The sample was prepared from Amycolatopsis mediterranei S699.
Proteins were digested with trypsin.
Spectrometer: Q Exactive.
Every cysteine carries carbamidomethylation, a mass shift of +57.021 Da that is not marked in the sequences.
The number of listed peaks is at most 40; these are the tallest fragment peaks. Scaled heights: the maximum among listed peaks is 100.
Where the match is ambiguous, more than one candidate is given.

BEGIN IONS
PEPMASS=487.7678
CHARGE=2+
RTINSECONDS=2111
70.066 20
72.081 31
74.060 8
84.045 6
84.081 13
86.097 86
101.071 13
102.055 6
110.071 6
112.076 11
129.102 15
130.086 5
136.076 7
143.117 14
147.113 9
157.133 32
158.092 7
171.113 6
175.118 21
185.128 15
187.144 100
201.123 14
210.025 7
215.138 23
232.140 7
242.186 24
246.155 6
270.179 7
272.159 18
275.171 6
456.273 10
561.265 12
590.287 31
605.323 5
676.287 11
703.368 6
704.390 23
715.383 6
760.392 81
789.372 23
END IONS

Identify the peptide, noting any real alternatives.
TLGITQEGR
Reliability: near certain, 99%
Next best: nothing close

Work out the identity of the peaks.
74.060 → a1
84.045 → immonium E-H2O
86.097 → immonium L/I
101.071 → immonium Q
102.055 → immonium E
143.117 → int LG-CO
158.092 → y1-NH3
171.113 → int LG
175.118 → y1
187.144 → a2
215.138 → b2
232.140 → y2
272.159 → b3
590.287 → y5
703.368 → y6
760.392 → y7

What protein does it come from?
FAD-dependent oxidoreductase (RAM_27735, A0A9R0UAN8), residues 184 to 192.

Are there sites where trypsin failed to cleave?
No, none.

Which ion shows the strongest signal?
Assignment for m/z 187.144: a2, i.e. the first 2 residues (TL), charge 1+, minus CO.